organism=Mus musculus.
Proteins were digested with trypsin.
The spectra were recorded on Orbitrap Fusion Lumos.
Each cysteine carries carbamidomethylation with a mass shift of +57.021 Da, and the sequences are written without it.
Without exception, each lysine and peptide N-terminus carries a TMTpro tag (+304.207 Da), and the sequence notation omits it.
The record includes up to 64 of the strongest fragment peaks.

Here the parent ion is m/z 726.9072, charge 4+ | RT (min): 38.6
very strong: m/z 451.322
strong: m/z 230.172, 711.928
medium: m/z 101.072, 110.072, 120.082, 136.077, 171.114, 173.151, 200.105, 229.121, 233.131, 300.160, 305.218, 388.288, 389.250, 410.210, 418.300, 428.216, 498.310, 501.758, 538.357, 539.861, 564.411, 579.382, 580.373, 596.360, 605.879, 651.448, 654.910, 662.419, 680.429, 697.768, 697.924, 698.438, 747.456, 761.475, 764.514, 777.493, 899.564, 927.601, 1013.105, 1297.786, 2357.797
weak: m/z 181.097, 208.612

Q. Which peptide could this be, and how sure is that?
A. KDLLTENVPYCDAPTQK
P(correct): 0.99
Other contenders: none close

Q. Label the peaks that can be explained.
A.
- y1, 451.322
- y2, 579.382
- y3, 680.429
- y4, 777.493
- y4²⁺, 389.250
- b4²⁺, 539.861
- b6²⁺, 654.910
- b7²⁺, 711.928
- b8²⁺, 761.475
- y3-H2O, 662.419
- int. DL, 229.121
- imm Q, 101.072
- imm Y, 136.077
- intact tag, 305.218

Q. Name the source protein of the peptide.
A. Complex III assembly factor LYRM7 (Lyrm7, Q9DA03), residues 87 to 103.

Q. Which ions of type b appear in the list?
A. b4, b6, b7 and b8.

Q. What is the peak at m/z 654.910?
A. The peak at m/z 654.910 belongs to b6²⁺, i.e. the first 6 residues (KDLLTE), charge 2+.

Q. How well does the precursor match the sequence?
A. From the calculated m/z, 726.9044, an error of +3.9 ppm follows.